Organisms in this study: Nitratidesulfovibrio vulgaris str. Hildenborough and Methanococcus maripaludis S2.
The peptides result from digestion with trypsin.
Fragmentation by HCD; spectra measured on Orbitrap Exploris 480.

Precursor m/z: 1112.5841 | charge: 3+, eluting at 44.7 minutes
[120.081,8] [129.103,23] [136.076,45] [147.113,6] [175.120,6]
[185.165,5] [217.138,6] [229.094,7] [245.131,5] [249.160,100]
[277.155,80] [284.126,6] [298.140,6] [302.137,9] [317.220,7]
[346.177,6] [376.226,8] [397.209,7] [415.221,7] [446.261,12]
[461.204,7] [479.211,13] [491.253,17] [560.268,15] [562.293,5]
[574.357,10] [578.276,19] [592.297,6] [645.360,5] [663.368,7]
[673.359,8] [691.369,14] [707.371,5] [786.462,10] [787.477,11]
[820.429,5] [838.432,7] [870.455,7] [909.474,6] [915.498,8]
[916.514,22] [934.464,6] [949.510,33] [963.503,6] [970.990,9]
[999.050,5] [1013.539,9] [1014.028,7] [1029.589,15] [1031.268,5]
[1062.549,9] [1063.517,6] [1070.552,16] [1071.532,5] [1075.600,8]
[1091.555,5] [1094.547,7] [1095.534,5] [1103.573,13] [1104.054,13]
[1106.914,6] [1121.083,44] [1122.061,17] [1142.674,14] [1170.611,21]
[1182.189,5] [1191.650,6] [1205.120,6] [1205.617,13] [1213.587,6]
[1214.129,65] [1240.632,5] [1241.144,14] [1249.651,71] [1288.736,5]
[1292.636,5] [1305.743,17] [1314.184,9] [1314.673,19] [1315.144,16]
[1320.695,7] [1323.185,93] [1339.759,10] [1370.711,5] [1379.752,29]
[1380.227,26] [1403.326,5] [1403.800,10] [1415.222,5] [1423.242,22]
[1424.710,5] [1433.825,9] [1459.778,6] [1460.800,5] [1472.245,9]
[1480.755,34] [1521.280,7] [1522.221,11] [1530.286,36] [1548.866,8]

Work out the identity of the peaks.
147.113 is y1 | 317.220 is y3 | 446.261 is y4 | 574.357 is y5 | 787.477 is y7 | 916.514 is y8 | 1029.589 is y9 | 1142.674 is y10 | 1305.743 is y11 | 1433.825 is y12 | 1548.866 is y13 | 1013.539 is y17++ | 1070.552 is y18++ | 1121.083 is y19++ | 1170.611 is y20++ | 1214.129 is y21++ | 1249.651 is y22++ | 1323.185 is y23++ | 1423.242 is y25++ | 1480.755 is y26++ | 1530.286 is y27++ | 277.155 is b2 | 376.226 is b3 | 491.253 is b4 | 578.276 is b5 | 691.369 is b6 | 838.432 is b7 | 909.474 is b8 | 129.103 is y1-H2O | 1288.736 is y11-NH3 | 1205.120 is y21-H2O++ | 1205.617 is y21-NH3++ | 1240.632 is y22-H2O++ | 1241.144 is y22-NH3++ | 1314.184 is y23-H2O++ | 1314.673 is y23-NH3++ | 1370.711 is y24-H2O++ | 1472.245 is y26-NH3++ | 1521.280 is y27-H2O++ | 560.268 is b5-H2O | 673.359 is b6-H2O | 820.429 is b7-H2O | 249.160 is a2 | 663.368 is a6 | 1106.914 is p-NH3+++ | 284.126 is internal-VDS-H2O | 302.137 is internal-VDS | 415.221 is internal-IVDS | 120.081 is Imm-F | 136.076 is Imm-Y

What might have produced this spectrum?
YIVDSLFASVTNTNFDDKYLIENVKEGLK
Estimated confidence: secure

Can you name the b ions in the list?
b2, b3, b4, b5, b6, b7 and b8.

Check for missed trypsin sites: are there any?
Count: 2. Location: after K18 and K25.

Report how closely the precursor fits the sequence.
Taking 1112.5730 as the calculated m/z, the error equals +9.9 ppm.